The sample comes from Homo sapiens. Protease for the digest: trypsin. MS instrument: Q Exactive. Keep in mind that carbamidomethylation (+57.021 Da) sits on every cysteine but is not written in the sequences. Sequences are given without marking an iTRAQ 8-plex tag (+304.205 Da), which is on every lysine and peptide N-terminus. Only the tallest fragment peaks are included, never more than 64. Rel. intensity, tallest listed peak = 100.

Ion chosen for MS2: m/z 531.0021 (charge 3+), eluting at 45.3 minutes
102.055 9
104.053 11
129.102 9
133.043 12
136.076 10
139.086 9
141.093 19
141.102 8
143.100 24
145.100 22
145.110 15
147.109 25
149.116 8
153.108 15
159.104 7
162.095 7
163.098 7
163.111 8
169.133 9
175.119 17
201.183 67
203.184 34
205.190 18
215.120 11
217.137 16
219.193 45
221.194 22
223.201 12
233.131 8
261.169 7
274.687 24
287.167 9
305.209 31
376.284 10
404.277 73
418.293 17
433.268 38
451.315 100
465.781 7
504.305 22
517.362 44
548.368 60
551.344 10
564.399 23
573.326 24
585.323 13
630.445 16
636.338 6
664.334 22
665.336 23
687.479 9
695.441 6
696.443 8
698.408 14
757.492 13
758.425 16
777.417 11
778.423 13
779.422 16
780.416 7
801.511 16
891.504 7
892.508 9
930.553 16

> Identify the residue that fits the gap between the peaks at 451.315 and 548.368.
Gap 97.053: proline (P), residue mass 97.053.

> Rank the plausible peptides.
VILGNELPK (confidence 0.99)

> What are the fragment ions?
m/z 102.055: immonium E
m/z 274.687: y2++
m/z 305.209: cleaved tag
m/z 376.284: a1
m/z 404.277: b1
m/z 451.315: y1
m/z 517.362: b2
m/z 548.368: y2
m/z 630.445: b3
m/z 801.511: b5
m/z 930.553: b6

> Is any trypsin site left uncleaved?
Zero.

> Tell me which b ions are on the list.
b1, b2, b3, b5 and b6.

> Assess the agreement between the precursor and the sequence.
The mass error is -7.6 ppm, as the calculated m/z is 531.0061.